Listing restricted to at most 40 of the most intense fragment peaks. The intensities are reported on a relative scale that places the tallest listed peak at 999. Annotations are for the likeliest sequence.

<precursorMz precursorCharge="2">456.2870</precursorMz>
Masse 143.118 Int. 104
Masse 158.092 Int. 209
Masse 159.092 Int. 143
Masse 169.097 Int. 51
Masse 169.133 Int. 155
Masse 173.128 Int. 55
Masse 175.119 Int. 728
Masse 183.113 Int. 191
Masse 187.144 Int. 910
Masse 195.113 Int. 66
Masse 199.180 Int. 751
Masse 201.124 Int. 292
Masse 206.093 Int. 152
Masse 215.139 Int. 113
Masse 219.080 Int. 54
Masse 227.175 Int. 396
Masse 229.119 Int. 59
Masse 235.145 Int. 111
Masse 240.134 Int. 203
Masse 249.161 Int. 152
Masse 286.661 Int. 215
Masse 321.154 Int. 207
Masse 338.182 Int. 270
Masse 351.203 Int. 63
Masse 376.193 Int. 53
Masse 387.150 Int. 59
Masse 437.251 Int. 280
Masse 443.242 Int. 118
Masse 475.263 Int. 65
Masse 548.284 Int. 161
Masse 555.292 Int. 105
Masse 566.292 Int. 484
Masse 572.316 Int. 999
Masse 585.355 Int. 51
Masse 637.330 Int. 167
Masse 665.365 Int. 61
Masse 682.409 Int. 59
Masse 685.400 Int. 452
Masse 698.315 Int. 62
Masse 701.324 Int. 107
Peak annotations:
mz,ion
175.12,y1
376.19,y3
475.26,y4
572.32,y5
286.66,y5^2
685.40,y6
227.18,b2
158.09,y1-NH3
555.29,y5-NH3
199.18,a2
Proposed peptide: IIIPVNSR
Confidence: 99%
Also possible: n/a
PTMs: none
Elemental formula: C41H74N12O11
Calculated mass: 910.5600 Da
Precursor mass error: -0.6 ppm
Intensity explained: 44%
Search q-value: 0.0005
Observed mass: 910.559 Da
Probably co-isolated: KWQEEVEVYR, 3+, precursor 455.90. Ions: y2 338.18, y3 437.25, b3 443.24, y4 566.29, y5 665.37, b5 701.32

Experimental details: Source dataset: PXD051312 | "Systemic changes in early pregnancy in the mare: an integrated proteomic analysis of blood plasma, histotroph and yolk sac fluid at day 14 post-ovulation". The sample was obtained from Equus caballus. Proteins were proteolysed with trypsin. Tandem mass spectra were obtained by HCD.